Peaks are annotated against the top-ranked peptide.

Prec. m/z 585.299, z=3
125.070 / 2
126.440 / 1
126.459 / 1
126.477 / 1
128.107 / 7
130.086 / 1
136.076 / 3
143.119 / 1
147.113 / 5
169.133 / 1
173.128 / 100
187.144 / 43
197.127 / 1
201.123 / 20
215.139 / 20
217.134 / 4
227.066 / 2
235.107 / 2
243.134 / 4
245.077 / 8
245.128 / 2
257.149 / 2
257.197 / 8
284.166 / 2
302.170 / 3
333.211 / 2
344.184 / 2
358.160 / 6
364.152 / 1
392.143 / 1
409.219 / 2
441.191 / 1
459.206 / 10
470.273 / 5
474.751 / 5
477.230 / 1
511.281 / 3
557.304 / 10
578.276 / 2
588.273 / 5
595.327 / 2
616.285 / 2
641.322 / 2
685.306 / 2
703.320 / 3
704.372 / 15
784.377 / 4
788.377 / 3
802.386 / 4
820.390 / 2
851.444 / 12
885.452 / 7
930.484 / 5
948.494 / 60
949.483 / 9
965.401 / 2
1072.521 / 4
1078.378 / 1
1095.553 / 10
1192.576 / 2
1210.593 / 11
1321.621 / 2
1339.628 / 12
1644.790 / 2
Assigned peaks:
y1 +K: 147.113
y3 +SV: 333.211
y4 +H: 470.273
y5 +S: 557.304
y6 +F: 704.372
y7 +F: 851.444
y8 +P: 948.494
y8^2: 474.751
y9 +F: 1095.553
y10 +D: 1210.593
y11 +E: 1339.628
b2 +TV: 201.123
b3 +T: 302.170
y1-NH3: 130.086
y8-H2O: 930.484
y10-H2O: 1192.576
y11-H2O: 1321.621
b7-H2O: 788.377
a2: 173.128
internal TL-CO: 187.144
internal TL-H2O: 197.127
internal TL: 215.139
internal FP-CO: 217.134
internal ED-H2O: 227.066
internal FS: 235.107
internal LE: 243.134
internal ED: 245.077
internal FP: 245.128
internal TLE: 344.184
internal LED: 358.160
internal EDF: 392.143
internal TLED: 459.206
internal PFFSH: 616.285
internal PFFSHS: 703.320
Candidate sequences:
1) TVTLEDFPFFSHSVK (0.99)
Matched intensity: 82%; Bonds covered: 12 of 14; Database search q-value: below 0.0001; From protein: Autophagy-related protein 3 (SMACR_05399, A0A8S8ZMV5); Protein positions: 217-231; Organism: Sordaria macrospora; Observed mass: 1752.875 Da; Residues the ladder does not order: T1-V2, S13-V14

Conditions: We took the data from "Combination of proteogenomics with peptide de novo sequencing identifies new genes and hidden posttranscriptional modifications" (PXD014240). Derived from Sordaria macrospora. Sample conditions: strain: R19027 (wild type); genotype: wild type; genome: PRJNA391581; material: mycelium; time: 7 days; medium: BMM liquid medium; method: trypsin digestion, pH 8. Proteins were subjected to digestion with trypsin.